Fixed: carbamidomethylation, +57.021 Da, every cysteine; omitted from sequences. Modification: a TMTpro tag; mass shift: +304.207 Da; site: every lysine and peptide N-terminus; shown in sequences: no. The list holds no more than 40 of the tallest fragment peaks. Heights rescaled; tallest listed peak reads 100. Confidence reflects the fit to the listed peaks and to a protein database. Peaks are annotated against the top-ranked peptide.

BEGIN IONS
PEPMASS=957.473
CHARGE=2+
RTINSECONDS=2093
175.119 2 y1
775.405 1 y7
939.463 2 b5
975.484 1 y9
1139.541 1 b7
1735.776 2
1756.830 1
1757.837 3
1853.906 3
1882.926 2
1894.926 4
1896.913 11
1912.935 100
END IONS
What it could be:
- HQAFEAELSANQSR with a sodium ion in place of a proton (+21.982 Da); the site is not settled, uncertain, 40%
Precursor neutral mass: 1912.931 Da

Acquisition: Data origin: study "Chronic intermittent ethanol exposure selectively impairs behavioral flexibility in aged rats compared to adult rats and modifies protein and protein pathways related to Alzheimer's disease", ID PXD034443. The biological material was derived from Rattus norvegicus. Recorded for this sample: material: hippocampus; time: aged (70 weeks old at start); tmt mix: ethanol gavage and water gavage rats; fraction: 16. The digesting enzyme was trypsin. The instrument in this experiment was Q Exactive HF.